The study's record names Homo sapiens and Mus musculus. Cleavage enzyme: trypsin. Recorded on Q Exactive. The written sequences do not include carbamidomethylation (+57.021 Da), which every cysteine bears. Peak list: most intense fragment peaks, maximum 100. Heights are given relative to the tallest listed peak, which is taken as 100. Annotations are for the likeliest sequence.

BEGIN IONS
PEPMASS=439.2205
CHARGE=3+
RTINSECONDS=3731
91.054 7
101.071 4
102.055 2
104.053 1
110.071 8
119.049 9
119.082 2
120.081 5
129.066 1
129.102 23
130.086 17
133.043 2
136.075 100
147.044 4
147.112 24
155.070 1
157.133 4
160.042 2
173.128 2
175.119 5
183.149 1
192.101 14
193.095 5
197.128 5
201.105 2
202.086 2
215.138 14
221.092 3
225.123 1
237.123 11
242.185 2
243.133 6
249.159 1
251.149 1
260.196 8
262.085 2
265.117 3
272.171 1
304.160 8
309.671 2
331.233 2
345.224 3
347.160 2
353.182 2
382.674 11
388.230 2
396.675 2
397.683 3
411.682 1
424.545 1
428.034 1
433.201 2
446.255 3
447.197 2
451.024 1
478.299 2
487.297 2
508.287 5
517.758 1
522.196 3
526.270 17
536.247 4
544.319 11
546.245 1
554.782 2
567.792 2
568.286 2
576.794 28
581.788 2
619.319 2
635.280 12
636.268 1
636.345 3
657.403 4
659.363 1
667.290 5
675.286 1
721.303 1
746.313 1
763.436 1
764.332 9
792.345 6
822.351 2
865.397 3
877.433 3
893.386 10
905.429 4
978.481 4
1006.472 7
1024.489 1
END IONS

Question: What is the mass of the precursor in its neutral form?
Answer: Applying (m/z − 1.00728) × 3 yields 1314.640 Da.

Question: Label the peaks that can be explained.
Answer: 147.112 is y1 +K; 260.196 is y2 +L; 331.233 is y3 +A; 478.299 is y4 +F; 446.255 is y7^2+ +QRE; 526.270 is y8^2+ +C; 576.794 is y9^2+ +T; 265.117 is b2 +YT; 129.102 is y1-H2O; 130.086 is y1-NH3; 242.185 is y2-H2O; 517.758 is y8-NH3^2+; 567.792 is y9-H2O^2+; 568.286 is y9-NH3^2+; 237.123 is a2; 262.085 is int TC; 546.245 is int TCQR; 101.071 is imm. Q; 102.055 is imm. E; 120.081 is imm. F; 133.043 is imm. C(cam); 136.075 is imm. Y

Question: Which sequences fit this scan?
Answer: YTCQREFALK
Est. probability: 99%